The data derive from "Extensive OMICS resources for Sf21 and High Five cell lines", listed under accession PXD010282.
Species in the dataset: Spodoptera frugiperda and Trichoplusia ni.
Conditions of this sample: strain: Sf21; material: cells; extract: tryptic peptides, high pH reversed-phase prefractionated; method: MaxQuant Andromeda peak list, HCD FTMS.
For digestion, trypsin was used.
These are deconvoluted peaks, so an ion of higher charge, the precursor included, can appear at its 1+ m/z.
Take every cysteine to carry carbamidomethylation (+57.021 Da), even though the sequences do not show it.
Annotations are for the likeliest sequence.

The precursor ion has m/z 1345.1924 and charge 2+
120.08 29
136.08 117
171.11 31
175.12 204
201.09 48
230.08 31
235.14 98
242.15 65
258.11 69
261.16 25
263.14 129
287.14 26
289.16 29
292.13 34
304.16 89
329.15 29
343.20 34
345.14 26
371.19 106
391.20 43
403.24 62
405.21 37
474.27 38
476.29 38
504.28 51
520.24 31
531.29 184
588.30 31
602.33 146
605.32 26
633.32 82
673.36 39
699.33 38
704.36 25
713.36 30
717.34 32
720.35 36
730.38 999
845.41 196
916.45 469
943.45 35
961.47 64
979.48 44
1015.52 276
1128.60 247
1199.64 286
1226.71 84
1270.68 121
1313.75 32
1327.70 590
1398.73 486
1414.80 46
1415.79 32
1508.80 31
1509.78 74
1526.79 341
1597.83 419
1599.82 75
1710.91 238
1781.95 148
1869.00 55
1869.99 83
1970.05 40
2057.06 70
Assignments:
* 136.08 = Y immonium
* 171.11 = int. LG
* 175.12 = y1
* 201.09 = int. AE
* 235.14 = a2
* 242.15 = int. LGA
* 258.11 = int. GAE
* 263.14 = b2
* 287.14 = y2-NH3
* 304.16 = y2
* 343.20 = int. SALA
* 345.14 = int. GAES
* 371.19 = int. LGAE
* 476.29 = a5
* 504.28 = b5
* 531.29 = y5
* 602.33 = y6
* 633.32 = b6
* 673.36 = y7
* 713.36 = y8-NH3
* 720.35 = b7
* 730.38 = y8
* 845.41 = y9
* 916.45 = y10
* 961.47 = b10-H2O
* 979.48 = b10
* 1015.52 = y11
* 1128.60 = y12
* 1199.64 = y13
* 1270.68 = y14
* 1327.70 = y15
* 1398.73 = y16
* 1509.78 = y17-NH3
* 1526.79 = y17
* 1597.83 = y18
* 1710.91 = y19
* 1781.95 = y20
* 2057.06 = y23
Plausible peptides: {"YVLGAESTSALAQAGAALVADGAAGAVER": "99%"}
Formula: C115H189N33O41 | Calculated monoisotopic mass: 2688.3719 Da | Precursor error: -0.6 ppm | Intensity explained: 86% | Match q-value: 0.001 | Neutral mass: 2688.370 Da | Order not shown by the fragments: Y1-V2, L3-A5, T8-S9, G25-V27